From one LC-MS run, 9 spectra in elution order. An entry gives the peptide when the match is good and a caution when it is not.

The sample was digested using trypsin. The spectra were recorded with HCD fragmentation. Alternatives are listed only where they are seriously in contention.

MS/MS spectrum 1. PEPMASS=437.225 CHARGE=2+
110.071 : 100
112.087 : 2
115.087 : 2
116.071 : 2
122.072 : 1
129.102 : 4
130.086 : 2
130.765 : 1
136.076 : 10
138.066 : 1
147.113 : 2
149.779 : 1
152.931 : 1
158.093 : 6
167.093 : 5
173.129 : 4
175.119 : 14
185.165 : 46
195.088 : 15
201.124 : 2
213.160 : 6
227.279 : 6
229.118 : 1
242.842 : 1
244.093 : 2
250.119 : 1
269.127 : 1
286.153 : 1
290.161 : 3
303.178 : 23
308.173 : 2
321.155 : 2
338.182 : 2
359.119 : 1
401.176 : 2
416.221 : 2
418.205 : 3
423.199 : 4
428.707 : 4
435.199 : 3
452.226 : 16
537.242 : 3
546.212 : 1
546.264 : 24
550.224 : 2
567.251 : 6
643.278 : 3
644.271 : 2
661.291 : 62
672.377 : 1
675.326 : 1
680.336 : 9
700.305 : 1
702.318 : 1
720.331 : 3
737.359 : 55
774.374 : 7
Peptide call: VIDGADGAR
Match confidence: fairly high, 95%
Competing matches: none
Calculated monoisotopic mass: 872.4352 Da
Backbone bonds with an ion: 6 of 8
Ion assignments: imm(R-17) = 112.087, y1-17 = 158.093, y1 = 175.119, a2 = 185.165, int(ID-28) = 201.124, b2 = 213.160, int(ID) = 229.118, int(DGA) = 244.093, y3-17 = 286.153, y3 = 303.178, int(DGAD) = 359.119, y4-17 = 401.176, y4 = 418.205, y6 = 546.264, y7-18 = 643.278, y7-17 = 644.271, y7 = 661.291, y8 = 774.374
Probably mixed in: HGLDNYR/2 at m/z 437.71, with b2 = 195.088, b3 = 308.173, y2 = 338.182, b4 = 423.199, y3 = 452.226, b5 = 537.242, y4 = 567.251, y5 = 680.336, b6 = 700.305, y6 = 737.359

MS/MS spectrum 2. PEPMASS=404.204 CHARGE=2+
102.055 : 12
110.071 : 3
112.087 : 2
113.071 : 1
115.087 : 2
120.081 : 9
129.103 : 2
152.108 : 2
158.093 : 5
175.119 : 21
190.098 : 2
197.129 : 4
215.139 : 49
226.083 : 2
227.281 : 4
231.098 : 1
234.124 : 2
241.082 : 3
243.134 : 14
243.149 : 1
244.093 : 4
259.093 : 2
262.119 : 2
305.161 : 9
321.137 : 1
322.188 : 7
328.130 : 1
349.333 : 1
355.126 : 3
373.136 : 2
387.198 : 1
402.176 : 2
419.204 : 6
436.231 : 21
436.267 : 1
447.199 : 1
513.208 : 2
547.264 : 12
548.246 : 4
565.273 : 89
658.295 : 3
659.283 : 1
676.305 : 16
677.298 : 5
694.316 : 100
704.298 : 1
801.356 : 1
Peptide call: none found

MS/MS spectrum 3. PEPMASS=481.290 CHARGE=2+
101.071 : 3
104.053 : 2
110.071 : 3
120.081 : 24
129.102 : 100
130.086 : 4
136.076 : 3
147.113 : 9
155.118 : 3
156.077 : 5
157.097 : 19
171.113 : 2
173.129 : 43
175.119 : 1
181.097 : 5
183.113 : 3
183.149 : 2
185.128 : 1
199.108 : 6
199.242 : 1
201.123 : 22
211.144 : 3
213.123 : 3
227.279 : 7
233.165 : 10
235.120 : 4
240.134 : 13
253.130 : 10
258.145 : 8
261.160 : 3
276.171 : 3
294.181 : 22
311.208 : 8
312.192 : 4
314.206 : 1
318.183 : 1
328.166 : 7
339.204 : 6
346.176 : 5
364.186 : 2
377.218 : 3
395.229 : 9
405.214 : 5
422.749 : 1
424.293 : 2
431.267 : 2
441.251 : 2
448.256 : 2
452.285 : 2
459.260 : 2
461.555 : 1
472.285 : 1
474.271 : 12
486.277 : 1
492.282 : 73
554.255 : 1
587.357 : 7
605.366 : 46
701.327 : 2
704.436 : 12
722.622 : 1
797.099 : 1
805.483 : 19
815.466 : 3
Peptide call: KEVLMTIK
Match confidence: low, 45%
Competing matches: none
Ion assignments: imm(M) = 104.053, y1-18 = 129.102, y1-17 = 130.086, y1 = 147.113, b2-18 = 240.134, b2 = 258.145, y5-18^2+ = 294.181, int(LMT-18) = 328.166, b3-18 = 339.204, int(LMT) = 346.176, b4-18 = 452.285, int(LMTI) = 459.260, parent-18^2+ = 472.285, y4-18 = 474.271, y4 = 492.282, y5-18 = 587.357, y5 = 605.366, y6 = 704.436, b7 = 815.466

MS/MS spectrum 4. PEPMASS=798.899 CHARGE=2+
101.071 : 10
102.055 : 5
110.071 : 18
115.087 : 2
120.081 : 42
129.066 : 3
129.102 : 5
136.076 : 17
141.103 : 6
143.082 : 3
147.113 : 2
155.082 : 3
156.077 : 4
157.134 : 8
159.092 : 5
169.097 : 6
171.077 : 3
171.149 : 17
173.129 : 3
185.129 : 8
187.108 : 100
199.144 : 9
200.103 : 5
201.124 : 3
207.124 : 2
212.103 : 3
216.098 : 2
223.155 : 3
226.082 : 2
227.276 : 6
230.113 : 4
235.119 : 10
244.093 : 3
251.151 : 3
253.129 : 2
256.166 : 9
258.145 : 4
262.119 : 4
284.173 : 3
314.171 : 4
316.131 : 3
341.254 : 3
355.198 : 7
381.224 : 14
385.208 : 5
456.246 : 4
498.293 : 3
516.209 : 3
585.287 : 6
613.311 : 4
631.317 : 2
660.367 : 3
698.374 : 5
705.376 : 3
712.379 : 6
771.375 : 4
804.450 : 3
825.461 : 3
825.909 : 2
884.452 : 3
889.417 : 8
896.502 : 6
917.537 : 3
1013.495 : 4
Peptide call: no peptide assigned

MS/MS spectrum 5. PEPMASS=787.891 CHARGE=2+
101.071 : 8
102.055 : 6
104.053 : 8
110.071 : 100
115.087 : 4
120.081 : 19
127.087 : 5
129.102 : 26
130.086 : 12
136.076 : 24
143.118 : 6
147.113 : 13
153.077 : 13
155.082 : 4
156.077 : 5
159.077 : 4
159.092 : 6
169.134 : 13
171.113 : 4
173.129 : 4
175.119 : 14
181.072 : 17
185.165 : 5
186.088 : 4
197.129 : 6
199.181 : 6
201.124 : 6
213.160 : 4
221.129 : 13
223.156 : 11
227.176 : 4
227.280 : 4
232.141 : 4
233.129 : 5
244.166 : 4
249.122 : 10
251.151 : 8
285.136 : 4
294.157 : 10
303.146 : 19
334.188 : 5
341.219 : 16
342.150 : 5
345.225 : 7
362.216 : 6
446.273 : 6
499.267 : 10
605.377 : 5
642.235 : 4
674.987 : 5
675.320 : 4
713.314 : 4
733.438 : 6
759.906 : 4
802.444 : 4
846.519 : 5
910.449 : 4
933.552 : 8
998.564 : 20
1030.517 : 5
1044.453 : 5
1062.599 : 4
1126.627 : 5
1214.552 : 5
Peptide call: (-17.03)-QETGNESLQFIAVR
Match confidence: fairly high, 90%
Competing matches: none
Calculated monoisotopic mass: 1573.7736 Da
Backbone bonds with an ion: 7 of 13
Ion assignments: imm(Q) = 101.071, imm(E) = 102.055, imm(F) = 120.081, y1 = 175.119, y3 = 345.225, y5 = 605.377, b6 = 642.235, y6 = 733.438, y7 = 846.519, y8 = 933.552, y9 = 1062.599

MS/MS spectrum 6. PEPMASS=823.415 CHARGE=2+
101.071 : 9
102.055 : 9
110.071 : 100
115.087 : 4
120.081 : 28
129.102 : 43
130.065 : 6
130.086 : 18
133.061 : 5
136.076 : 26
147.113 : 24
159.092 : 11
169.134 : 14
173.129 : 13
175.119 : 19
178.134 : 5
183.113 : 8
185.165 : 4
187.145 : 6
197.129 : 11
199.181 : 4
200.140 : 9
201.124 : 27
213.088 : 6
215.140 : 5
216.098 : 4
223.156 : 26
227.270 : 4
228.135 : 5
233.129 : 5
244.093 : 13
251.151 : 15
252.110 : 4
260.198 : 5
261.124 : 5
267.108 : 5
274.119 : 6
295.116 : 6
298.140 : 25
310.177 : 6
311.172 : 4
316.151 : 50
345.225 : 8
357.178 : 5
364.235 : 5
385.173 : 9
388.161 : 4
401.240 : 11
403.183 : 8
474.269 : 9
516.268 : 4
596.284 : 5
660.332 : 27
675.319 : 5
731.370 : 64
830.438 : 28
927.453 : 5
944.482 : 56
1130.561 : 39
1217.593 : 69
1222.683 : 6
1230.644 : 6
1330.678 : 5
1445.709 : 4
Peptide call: unidentified

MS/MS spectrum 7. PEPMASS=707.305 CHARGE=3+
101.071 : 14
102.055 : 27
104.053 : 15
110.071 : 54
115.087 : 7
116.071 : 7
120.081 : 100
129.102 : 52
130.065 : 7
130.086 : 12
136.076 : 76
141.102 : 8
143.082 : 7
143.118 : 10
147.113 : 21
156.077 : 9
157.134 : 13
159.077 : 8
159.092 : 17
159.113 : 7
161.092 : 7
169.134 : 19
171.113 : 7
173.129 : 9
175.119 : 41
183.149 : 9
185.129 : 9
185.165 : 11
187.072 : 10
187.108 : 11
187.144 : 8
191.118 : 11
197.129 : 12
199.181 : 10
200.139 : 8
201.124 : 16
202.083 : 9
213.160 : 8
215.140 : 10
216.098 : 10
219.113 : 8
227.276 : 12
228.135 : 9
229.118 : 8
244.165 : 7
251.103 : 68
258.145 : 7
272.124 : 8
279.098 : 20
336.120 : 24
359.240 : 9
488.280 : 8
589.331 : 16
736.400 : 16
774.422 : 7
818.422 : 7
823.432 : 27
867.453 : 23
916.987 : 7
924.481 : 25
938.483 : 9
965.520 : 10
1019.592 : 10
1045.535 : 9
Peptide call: unknown

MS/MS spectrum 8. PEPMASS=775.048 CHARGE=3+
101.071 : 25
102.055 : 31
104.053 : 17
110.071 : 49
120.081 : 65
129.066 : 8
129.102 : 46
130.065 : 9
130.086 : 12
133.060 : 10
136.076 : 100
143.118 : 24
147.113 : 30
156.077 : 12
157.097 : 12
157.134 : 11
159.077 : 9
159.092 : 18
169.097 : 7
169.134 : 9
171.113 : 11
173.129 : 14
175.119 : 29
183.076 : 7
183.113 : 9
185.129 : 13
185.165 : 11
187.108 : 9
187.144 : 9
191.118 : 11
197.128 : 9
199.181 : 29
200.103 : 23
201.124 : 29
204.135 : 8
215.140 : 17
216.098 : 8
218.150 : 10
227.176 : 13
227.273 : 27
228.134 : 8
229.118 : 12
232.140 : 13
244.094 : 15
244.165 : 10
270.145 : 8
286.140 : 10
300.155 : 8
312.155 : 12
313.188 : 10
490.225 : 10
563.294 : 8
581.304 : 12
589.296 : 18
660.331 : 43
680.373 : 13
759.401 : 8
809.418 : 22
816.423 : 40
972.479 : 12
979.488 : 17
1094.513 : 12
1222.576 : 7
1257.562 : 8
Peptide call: unassigned
Several fragments fit a peptide of similar m/z: SHGVTVVEYEQDYGVAVEEGR/3 at m/z 775.04, with y1 = 175.119, y2 = 232.140, y4 = 490.225, b6 = 581.304, y5 = 589.296, y6 = 660.331, b7 = 680.373, y7 = 759.401, b8 = 809.418, y8 = 816.423, b9 = 972.479, y9 = 979.488, y10 = 1094.513, y11 = 1222.576

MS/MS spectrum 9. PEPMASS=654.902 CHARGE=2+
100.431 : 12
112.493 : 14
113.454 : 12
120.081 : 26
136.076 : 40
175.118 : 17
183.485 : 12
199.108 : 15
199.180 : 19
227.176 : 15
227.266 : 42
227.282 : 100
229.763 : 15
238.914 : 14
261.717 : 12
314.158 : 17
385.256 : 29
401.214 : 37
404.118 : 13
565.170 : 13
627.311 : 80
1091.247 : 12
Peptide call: unidentified